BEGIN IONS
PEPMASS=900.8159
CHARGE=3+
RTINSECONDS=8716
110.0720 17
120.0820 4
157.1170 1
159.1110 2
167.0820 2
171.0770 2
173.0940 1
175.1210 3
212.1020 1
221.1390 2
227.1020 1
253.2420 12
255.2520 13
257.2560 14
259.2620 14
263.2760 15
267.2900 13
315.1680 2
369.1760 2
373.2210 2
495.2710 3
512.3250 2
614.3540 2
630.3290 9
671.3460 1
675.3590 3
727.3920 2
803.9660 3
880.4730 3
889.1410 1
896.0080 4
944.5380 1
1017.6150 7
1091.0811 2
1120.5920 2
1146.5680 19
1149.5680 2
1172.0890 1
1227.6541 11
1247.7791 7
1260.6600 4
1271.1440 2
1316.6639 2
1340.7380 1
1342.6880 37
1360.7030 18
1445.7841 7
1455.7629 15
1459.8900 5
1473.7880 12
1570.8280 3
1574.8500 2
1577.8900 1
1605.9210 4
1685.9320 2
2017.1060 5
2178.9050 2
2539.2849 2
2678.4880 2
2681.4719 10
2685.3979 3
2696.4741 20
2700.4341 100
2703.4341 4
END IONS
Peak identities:
175.1210: y1
675.3590: y6
1227.6541: y11
1340.7380: y12
880.4730: b6
1146.5680: b8
630.3290: b9²⁺
1360.7030: b10
1473.7880: b11
1570.8280: b12
1342.6880: b10-H2O
1455.7629: b11-H2O
1445.7841: a11
2700.4341: prec
110.0720: H immonium
Likeliest peptide: [+304.2071]-SAQTTSHELTIPNDLIGC[+57.0215]IIGR
Probability: 90%
Mods: a TMTpro tag on the N-terminus and carbamidomethylation on C18
Calculated mass: 2699.4237 Da
Precursor error: +0.8 ppm
Matched intensity: 54%
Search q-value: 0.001
Neutral mass: 2699.426 Da
Order not fixed by the main ion series: S1-S6, H7-E8, N13-I16, G17-G21

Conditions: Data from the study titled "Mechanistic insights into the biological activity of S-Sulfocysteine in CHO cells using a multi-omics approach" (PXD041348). Sample source (organism): Cricetulus griseus. Sample details: run type: fraction series; strain: CHO-K1 GS; material: cells; extract: tryptic peptides, high pH reversed-phase fraction; fraction: fraction 3. Protease: trypsin. What were the spectra measured on? timsTOF Pro.